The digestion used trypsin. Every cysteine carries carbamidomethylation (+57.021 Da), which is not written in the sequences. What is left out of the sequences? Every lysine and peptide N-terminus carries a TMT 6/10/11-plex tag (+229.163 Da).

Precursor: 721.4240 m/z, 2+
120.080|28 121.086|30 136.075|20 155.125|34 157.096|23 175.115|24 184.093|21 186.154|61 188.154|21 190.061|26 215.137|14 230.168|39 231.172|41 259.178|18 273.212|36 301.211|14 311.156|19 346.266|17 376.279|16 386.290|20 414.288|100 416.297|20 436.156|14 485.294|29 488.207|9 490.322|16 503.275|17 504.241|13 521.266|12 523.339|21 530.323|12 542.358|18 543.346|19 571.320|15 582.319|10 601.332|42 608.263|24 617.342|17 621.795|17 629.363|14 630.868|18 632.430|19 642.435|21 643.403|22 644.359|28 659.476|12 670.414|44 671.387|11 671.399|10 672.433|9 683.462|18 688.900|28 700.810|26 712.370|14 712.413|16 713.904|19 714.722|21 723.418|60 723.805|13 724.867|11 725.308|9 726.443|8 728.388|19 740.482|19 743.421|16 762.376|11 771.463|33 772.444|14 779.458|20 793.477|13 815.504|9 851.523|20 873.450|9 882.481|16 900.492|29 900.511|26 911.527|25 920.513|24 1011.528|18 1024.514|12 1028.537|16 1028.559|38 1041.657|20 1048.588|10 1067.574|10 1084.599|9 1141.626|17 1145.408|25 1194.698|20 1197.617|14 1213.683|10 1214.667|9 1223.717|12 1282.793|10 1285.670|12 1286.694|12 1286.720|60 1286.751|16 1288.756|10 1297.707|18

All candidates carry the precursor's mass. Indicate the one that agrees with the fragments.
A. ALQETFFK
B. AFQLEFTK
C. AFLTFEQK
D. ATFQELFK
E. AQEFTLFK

Result: A, ALQETFFK. The counts of b and y ions that match are 13 for A, 4 for B, 4 for C, 5 for D and 5 for E.

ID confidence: confident
Marked peaks:
  120.080 imm(F)
  273.212 a1
  301.211 b1
  376.279 y1
  386.290 a2
  414.288 b2
  523.339 y2
  542.358 b3
  571.320 y7²⁺
  643.403 a4
  670.414 y3
  671.387 b4
  712.413 p-H2O²⁺
  771.463 y4
  772.444 b5
  882.481 y5-H2O
  900.511 y5
  1011.528 y6-NH3
  1028.559 y6
  1141.626 y7